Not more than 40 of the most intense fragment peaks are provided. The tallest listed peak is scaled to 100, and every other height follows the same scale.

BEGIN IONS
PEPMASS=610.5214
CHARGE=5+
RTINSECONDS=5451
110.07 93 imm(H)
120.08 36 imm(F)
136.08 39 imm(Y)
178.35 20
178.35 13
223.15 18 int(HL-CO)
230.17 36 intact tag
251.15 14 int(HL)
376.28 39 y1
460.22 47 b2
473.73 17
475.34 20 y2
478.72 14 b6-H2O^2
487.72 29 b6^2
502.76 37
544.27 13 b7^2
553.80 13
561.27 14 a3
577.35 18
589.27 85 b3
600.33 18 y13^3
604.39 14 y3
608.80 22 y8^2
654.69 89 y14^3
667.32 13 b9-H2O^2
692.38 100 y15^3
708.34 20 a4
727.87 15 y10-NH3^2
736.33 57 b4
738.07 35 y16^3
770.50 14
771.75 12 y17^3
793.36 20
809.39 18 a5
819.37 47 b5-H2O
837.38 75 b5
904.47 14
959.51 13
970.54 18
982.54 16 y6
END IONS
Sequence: [TMT6plex]-DDEFTHLYTLIVRPDNTYEVK[TMT6plex] plus a sodium ion in place of a proton (+21.982 Da), site not determined
Confidence in the match: probable, 90%
Other candidates: none in contention
Measured neutral mass: 3047.571 Da

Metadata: Species listed for the study: Homo sapiens and Mus musculus. Sample details: material: patient-derived xenograft tumor; clinical group: ER-positive breast cancer; fraction: 04. Cleaved with trypsin. Instrument: LTQ Orbitrap; fragmentation: HCD.